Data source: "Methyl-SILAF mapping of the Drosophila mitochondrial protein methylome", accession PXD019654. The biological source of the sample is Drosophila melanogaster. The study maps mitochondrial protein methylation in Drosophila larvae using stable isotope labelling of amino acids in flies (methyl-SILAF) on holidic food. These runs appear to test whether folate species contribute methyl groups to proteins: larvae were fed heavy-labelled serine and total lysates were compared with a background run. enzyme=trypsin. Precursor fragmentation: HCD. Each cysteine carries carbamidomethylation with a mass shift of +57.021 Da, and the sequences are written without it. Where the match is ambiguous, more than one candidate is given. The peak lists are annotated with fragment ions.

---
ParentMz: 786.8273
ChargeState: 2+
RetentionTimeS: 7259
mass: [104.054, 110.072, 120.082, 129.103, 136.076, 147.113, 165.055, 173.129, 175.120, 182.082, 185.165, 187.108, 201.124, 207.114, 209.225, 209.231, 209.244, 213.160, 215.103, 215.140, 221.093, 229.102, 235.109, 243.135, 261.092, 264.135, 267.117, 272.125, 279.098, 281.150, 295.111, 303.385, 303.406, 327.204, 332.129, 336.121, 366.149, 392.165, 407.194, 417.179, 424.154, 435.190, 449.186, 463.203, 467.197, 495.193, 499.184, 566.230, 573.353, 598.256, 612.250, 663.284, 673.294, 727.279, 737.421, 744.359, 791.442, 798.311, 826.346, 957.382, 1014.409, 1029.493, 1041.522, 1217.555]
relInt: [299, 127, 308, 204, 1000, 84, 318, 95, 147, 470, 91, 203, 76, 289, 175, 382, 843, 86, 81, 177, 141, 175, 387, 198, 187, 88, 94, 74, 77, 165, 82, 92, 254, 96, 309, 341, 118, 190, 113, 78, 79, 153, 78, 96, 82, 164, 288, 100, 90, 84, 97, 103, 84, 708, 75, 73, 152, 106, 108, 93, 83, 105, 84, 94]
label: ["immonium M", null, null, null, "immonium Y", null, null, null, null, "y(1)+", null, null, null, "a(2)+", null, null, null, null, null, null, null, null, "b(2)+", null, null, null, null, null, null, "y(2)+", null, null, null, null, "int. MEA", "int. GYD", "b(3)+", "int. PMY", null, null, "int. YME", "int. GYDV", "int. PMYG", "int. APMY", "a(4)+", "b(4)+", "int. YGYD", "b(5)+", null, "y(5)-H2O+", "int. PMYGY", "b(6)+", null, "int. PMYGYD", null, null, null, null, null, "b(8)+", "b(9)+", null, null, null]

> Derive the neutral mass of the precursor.
The expression (m/z − 1.00728) × 2 evaluates to 1571.640 Da.

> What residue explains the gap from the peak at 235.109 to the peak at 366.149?
The step is 131.040; methionine (M) has residue mass 131.040 and matches it.

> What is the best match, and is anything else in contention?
{"AYMEAPMYGYDVY": 0.99}